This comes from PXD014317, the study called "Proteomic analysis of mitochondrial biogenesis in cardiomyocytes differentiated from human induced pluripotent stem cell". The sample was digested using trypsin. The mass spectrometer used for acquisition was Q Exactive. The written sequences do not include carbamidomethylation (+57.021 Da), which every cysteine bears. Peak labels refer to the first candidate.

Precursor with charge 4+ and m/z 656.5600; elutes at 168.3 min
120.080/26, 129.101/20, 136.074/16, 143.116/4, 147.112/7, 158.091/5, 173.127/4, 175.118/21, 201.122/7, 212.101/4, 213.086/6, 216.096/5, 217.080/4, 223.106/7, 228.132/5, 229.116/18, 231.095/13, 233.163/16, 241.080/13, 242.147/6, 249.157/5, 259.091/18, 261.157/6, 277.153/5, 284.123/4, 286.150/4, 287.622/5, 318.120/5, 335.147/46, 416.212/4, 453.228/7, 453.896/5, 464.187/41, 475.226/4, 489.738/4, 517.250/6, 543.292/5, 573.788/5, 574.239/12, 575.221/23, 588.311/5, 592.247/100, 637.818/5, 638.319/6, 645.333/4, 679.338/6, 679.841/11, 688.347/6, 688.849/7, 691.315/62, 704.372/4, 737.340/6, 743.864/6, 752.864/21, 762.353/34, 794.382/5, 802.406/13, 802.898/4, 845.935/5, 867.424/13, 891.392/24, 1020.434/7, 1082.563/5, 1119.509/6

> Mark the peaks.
{"y1 +R": 175.118, "y2 +C": 335.147, "y3 +E": 464.187, "y4 +Q": 592.247, "y5 +V": 691.315, "y6 +A": 762.353, "y7 +E": 891.392, "y8 +E": 1020.434, "y9 +V": 1119.509, "b2^2+ +KK": 129.101, "b8^2+": 453.228, "b9^2+ +Q": 517.250, "b10^2+ +L": 573.788, "b11^2+ +Q": 637.818, "b12^2+ +T": 688.347, "b13^2+ +E": 752.864, "b14^2+ +V": 802.406, "y1-17": 158.091, "y2-17": 318.120, "y4-18": 574.239, "y4-17": 575.221, "y4-18^2+": 287.622, "b12-18^2+": 679.338, "b12-17^2+": 679.841, "b13-18^2+": 743.864, "LS-28 internal": 173.127, "LS internal": 201.122, "TE-18 internal": 213.086, "SQ internal": 216.096, "VQ internal": 228.132, "DL internal": 229.116, "TE internal": 231.095, "EE-18 internal": 241.080, "QL internal": 242.147, "EE internal": 259.091, "b11^2+ M+1": 638.319, "b12^2+ M+1": 688.849}

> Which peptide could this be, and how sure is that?
1. KKM[+15.9949]DADLSQLQTEVEEAVQECR (prob. 99%)

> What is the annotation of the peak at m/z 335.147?
Peak m/z 335.147 -> y2: the last 2 residues (CR), charge 1+.